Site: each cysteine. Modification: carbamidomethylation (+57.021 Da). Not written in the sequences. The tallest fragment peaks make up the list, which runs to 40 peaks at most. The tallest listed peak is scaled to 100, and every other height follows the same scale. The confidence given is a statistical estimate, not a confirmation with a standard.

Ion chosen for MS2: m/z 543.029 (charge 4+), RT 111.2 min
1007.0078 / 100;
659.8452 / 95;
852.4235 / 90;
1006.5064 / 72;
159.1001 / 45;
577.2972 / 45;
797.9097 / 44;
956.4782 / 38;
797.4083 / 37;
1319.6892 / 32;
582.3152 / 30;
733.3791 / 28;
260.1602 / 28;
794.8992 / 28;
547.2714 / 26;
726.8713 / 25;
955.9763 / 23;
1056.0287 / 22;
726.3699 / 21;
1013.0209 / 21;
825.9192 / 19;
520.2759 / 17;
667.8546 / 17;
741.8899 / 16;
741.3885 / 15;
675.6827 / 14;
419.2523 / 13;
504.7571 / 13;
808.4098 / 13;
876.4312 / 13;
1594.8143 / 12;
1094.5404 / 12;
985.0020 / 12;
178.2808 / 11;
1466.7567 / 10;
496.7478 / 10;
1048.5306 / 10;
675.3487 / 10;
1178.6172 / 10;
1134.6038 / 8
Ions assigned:
mz,ion
159.1001,z1 +R
419.2523,z3 +FI
582.3152,z4 +Y
496.7478,z7^2 +ICH
547.2714,z8^2 +T
659.8452,z10^2 +KP
733.3791,z11^2 +F
797.4083,z12^2 +Q
825.9192,z13^2 +G
955.9763,z15^2 +YP
675.3487,z16^3 +L
260.1602,c2 +EL
520.2759,c4 +YP
577.2972,c5 +G
852.4235,c7 +QF
1178.6172,c10 +KPT
726.3699,c12^2 +IC
794.8992,c13^2 +H
876.4312,c14^2 +Y
1006.5064,c16^2 +FI
1094.5404,z8+H
1319.6892,z10+H
1466.7567,z11+H
1594.8143,z12+H
675.6827,z16^3 M+1
726.8713,c12^2 M+1
797.9097,z12^2 M+1
956.4782,z15^2 M+1
1007.0078,c16^2 M+1
Best candidate: ELYPGQFKPTICHYFIR [0.99]
Mods: only the fixed ones | Formula: C103H149N25O25S | Theoretical neutral mass: 2168.0877 Da | Share of listed intensity explained: 86% | Cleavages seen: 12 of 16 | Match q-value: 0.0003 | Source protein: NAD-dependent protein deacetylase sirtuin-2 (Sirt2, Q8VDQ8) | Organism: Mus musculus | Measured neutral mass: 2168.087 Da

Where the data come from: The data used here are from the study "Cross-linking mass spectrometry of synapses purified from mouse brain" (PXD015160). The specimen is from Mus musculus. The sample: material: hippocampal synaptosomes; treatment: DSSO cross-linking. Proteins were cut into peptides with trypsin. MS2 spectra: ETD, acquired on LTQ Orbitrap.